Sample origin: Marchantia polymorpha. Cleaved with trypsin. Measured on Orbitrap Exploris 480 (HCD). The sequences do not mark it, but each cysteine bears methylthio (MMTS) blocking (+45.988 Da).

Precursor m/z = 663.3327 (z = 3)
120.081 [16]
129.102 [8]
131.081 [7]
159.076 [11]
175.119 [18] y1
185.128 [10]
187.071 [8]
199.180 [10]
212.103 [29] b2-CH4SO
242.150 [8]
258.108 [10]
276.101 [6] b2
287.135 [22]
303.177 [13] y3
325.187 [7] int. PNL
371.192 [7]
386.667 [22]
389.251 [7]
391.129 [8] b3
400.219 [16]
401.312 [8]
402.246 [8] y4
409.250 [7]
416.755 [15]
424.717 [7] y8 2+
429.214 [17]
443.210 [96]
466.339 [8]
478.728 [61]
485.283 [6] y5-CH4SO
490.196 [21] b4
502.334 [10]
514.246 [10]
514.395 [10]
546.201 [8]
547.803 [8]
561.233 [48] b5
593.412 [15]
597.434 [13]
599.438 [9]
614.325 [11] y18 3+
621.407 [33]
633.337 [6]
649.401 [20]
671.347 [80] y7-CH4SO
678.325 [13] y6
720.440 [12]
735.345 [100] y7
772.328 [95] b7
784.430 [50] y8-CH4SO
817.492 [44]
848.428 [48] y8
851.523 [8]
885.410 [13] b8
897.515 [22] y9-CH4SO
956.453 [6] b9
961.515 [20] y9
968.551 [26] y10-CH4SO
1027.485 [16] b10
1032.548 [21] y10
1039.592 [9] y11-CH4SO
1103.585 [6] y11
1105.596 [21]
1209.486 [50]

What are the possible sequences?
M[Oxidation]QDVAPNLAALIGEM[Oxidation]VGAR (confidence 99%)